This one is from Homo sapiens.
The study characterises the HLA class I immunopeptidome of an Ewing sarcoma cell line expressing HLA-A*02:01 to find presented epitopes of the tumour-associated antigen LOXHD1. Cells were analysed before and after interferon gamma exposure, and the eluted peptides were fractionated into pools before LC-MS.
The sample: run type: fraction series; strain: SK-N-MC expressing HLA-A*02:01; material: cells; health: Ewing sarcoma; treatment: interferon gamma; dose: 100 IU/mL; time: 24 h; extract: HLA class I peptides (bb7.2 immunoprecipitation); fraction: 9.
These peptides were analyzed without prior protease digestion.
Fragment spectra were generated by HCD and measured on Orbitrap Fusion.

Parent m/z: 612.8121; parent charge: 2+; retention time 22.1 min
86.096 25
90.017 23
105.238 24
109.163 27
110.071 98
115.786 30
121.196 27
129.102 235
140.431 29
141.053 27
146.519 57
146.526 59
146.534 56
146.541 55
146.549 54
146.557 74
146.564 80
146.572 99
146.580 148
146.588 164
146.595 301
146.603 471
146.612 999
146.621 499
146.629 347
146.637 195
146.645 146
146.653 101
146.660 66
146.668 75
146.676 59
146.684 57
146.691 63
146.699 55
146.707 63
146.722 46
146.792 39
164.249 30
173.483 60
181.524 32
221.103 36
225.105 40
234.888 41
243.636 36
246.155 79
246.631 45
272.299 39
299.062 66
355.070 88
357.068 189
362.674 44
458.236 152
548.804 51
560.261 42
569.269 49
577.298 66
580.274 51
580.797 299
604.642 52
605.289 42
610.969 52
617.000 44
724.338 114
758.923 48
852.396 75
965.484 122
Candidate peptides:
- KMLQHEPDRA, fairly confident, 90%
Modified residues: none | Molecular formula: C51H85N17O16S | Precursor error: +1.3 ppm | Species: Homo sapiens | Neutral mass: 1223.610 Da | Stretches of unproven order: K1-M2, H5-E6, P7-D8, R9-A10
Fragment matches:
* 246.155 = y2
* 458.236 = y4
* 724.338 = y6
* 362.674 = y6++
* 852.396 = y7
* 965.484 = y8
* 569.269 = y5-H2O
* 86.096 = imm L/I
* 110.071 = imm H